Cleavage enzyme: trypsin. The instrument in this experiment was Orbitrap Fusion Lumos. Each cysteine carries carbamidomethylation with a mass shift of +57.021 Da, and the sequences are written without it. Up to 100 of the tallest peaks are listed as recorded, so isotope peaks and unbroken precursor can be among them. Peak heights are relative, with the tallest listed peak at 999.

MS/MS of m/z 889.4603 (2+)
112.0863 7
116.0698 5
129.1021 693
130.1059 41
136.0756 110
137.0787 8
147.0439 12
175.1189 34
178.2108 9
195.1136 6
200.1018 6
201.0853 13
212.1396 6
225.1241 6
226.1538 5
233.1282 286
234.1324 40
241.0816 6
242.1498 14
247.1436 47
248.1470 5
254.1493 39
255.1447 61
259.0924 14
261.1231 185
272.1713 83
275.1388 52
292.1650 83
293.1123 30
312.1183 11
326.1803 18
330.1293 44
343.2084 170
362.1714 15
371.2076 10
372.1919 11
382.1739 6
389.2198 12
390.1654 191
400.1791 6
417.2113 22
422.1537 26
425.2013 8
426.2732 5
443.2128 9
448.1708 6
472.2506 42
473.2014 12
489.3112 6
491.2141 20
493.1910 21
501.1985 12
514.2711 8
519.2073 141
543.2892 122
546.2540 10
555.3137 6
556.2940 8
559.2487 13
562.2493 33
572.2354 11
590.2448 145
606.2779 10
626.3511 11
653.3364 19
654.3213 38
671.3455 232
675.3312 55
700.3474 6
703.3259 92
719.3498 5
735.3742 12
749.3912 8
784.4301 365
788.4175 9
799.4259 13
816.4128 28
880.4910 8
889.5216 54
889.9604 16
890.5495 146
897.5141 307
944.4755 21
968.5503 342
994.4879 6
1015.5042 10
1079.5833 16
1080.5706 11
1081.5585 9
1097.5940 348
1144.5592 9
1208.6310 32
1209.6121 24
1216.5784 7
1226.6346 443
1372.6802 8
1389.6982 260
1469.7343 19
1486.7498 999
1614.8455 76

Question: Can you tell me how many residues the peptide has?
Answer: 15 amino acid residues.

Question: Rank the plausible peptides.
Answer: {"YKPYEEALLQAEAPR": 0.99}

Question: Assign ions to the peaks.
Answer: 1486.7498 y13; 1226.6346 y11; 784.4301 y7; 1097.5940 y10; 968.5503 y9; 897.5141 y8; 233.1282 internal PY-CO; 1389.6982 y12; 671.3455 y6; 390.1654 internal PYE; 261.1231 internal PY; 343.2084 y3; 590.2448 internal PYEEA; 519.2073 internal PYEE; 543.2892 y5; 136.0756 Imm-Y; 703.3259 internal PYEEAL; 272.1713 y2; 292.1650 b2; 1614.8455 y14; 255.1447 y2-NH3; 275.1388 b2-NH3; 330.1293 internal EEA; 472.2506 y4; 234.1324 internal PY-CO M+1; 654.3213 y6-NH3; 175.1189 y1; 1208.6310 y11-H2O; 293.1123 internal YE; 422.1537 internal YEE; 1209.6121 y11-NH3; 493.1910 internal YEEA; 1469.7343 y13-NH3; 653.3364 y6-H2O; 326.1803 y3-NH3; 1079.5833 y10-H2O; 259.0924 internal EE; 242.1498 internal LQ; 201.0853 internal EA; 389.2198 b3; 312.1183 internal EEA-H2O; 1080.5706 y10-NH3; 372.1919 b3-NH3; 371.2076 b3-H2O; 443.2128 internal EEAL; 137.0787 Imm-Y M+1; 1372.6802 y12-NH3; 880.4910 y8-NH3; 112.0863 Imm-R-NH3; 400.1791 internal QAEA; 994.4879 b8; 241.0816 internal EE-H2O; 200.1018 internal QA; 226.1538 internal KP; 426.2732 internal ALLQ